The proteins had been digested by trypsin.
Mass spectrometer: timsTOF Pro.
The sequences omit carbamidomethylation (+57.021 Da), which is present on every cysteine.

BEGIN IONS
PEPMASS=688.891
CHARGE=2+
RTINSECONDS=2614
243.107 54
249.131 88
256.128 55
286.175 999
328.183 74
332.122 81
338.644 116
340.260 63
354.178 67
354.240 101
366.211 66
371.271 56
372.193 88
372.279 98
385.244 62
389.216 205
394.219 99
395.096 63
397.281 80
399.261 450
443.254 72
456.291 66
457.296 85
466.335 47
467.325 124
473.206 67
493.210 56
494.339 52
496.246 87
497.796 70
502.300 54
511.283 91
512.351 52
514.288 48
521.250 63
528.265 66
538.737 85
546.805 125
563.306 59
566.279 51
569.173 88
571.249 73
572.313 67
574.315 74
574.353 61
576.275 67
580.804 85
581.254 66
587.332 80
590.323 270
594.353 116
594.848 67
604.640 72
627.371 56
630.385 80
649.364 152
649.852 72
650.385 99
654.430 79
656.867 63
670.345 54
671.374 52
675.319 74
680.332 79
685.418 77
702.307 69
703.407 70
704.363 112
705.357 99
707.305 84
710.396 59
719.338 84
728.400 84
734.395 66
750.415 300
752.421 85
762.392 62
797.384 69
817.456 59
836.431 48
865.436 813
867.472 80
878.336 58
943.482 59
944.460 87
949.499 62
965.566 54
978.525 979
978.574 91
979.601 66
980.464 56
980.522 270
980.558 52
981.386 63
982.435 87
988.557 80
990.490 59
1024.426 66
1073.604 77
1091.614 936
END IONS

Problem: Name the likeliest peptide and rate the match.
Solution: TAIILDTFLNQK (99%)

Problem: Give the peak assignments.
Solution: internal NQ (243.11); b3 (286.18); internal IIL (340.26); y3-NH3 (372.19); y3 (389.22); b4 (399.26); b5-H2O (494.34); y4 (502.30); b5 (512.35); b6 (627.37); y5 (649.36); b7-H2O (710.40); y6 (750.42); y7 (865.44); y8 (978.53); b9 (988.56); y9-H2O (1073.60); y9 (1091.61)

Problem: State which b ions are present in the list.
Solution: b3, b4, b5, b6 and b9.

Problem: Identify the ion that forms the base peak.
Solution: Ion: b3. m/z: 286.175. Corresponds to the first 3 residues (TAI), charge 1+.